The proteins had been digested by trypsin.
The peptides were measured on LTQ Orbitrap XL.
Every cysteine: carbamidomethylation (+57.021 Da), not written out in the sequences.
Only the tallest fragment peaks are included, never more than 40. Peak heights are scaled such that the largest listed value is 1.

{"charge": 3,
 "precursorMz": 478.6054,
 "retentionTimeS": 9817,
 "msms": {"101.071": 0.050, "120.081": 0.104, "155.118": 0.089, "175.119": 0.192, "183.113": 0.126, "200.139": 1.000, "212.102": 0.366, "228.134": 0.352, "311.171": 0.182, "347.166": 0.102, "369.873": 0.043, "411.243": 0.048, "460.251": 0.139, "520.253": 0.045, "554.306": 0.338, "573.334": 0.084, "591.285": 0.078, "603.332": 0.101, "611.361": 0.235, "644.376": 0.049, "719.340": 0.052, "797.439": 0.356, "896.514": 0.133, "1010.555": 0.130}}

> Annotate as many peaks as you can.
175.119 → y1 +R
411.243 → y3 +HV
611.361 → y5 +SL
797.439 → y6 +W
896.514 → y7 +V
1010.555 → y8 +N
554.306 → y9(2+) +P
369.873 → y9(3+)
228.134 → b2 +NI
200.139 → a2
212.102 → int. PN
311.171 → int. VPN

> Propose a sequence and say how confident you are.
NIVPNVWSLHVR 99%